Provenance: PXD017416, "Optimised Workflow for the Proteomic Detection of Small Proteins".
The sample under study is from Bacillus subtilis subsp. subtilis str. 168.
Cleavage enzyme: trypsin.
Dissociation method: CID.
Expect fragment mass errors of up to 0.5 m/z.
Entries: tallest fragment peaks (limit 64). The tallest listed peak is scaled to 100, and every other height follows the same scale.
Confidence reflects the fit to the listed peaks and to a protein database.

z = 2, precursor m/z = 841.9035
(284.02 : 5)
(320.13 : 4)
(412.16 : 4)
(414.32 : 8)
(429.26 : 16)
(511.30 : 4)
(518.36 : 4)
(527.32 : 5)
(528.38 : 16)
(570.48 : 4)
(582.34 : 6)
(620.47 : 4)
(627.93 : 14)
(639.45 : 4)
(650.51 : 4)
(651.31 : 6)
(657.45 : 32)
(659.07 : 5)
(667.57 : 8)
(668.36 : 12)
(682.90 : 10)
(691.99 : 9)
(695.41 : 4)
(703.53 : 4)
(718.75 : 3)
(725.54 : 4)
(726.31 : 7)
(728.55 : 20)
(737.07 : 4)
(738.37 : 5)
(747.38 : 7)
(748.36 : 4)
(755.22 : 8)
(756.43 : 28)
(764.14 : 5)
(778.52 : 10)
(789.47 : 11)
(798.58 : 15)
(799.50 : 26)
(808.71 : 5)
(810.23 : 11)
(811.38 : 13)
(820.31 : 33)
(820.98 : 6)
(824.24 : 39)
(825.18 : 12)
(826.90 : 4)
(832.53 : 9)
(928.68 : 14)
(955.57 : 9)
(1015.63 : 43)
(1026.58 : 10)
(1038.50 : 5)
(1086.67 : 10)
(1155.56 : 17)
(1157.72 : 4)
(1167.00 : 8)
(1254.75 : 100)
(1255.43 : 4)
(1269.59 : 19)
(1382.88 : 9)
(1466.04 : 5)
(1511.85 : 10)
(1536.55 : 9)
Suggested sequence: (carb)-QEQPAASEAAENPVAK
Reliability: probable
Modifications: carbamylation on the N-terminus
Theoretical neutral mass: 1681.7907 Da
Precursor error: +1.0 ppm
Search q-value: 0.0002
Precursor neutral mass: 1681.792 Da
Residues whose order the peaks leave open: P13-K16
Peak identities:
412.16,b3-NH3
414.32,y4
429.26,b3
511.30,y5-NH3
528.38,y5
570.48,y12-H2O(2+)
627.93,y13(2+)
639.45,y6-H2O
650.51,b6-H2O
651.31,b6-NH3
657.45,y6
668.36,b6
682.90,y14-H2O(2+)
691.99,y14(2+)
728.55,y7
738.37,b7-NH3
756.43,y15(2+)
799.50,y8
928.68,y9
955.57,b9
1015.63,y10
1026.58,b10
1086.67,y11
1155.56,b11
1157.72,y12
1254.75,y13
1269.59,b12
1382.88,y14
1511.85,y15